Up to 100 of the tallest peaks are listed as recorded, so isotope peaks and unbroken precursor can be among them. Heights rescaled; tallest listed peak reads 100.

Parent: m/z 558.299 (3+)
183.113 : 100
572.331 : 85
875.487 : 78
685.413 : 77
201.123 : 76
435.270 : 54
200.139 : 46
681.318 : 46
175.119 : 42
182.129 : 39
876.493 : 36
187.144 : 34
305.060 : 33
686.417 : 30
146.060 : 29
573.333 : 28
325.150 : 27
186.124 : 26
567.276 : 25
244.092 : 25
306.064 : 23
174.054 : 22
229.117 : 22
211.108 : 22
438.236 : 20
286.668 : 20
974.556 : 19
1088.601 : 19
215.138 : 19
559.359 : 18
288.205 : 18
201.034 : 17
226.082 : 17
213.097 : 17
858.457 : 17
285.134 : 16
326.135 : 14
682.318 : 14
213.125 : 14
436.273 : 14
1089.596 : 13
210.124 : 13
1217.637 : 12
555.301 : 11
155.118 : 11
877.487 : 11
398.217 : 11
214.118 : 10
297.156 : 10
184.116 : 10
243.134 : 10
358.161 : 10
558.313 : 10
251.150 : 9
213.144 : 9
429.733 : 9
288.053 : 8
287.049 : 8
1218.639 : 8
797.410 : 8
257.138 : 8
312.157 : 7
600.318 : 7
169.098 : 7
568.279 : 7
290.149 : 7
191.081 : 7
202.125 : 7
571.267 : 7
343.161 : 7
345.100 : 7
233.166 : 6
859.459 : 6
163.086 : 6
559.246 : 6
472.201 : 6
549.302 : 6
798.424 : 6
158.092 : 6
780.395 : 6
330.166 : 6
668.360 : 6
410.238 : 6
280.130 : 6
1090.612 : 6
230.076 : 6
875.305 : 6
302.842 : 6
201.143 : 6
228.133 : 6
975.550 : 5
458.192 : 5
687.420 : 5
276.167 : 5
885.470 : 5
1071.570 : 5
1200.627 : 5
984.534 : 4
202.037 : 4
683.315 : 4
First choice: QVDLENVW[Trp->Kynurenin]LHFIR, 90%
Mods: oxidation to kynurenine on W8 | Formula: C77H117N21O21 | Matched intensity: 67% | Cleavages seen: 11 of 12 | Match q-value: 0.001 | Organism: Homo sapiens | Neutral mass: 1671.875 Da
Fragment ions:
572.331	y4
875.487	y6
685.413	y5
201.123	DL-CO internal
435.270	y3
200.139	a2
681.318	b6-H2O
175.119	y1
876.493	y6 M+1
686.417	y5 M+1
573.333	y4 M+1
325.150	b3-H2O
186.124	NV-CO internal
567.276	b5-H2O
244.092	EN internal
229.117	DL internal
211.108	b2-NH3
438.236	b4-H2O
286.668	y4^2
974.556	y7
1088.601	y8
215.138	LE-CO internal
288.205	y2
226.082	EN-H2O internal
858.457	y6-NH3
285.134	HF internal
326.135	b3-NH3
682.318	b6-H2O M+1
436.273	y3 M+1
1089.596	y8 M+1
210.124	b2-H2O
1217.637	y9
555.301	y4-NH3
398.217	LHF internal
214.118	NV internal
243.134	LE internal
358.161	DLE internal
251.150	LH internal
429.733	y6-NH3^2
1218.639	y9 M+1
257.138	HF-CO internal
600.318	y9-H2O^2
568.279	b5-H2O M+1
290.149	VW[Trp->Kynurenin] internal
202.125	DL-CO internal M+1
343.161	b3
859.459	y6-NH3 M+1
472.201	DLEN internal
158.092	y1-NH3
780.395	b7-H2O
201.143	a2 M+1
228.133	b2
687.420	y5 M+2
1071.570	y8-NH3
1200.627	y9-NH3
683.315	b6-H2O M+2

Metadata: Sample source (organism): Homo sapiens. Experimental condition: strain: A549; material: cells; extract: streptavidin pull-down of biotinylated proteins. For digestion, trypsin was used. MS/MS on Q Exactive HF, fragmentation by HCD.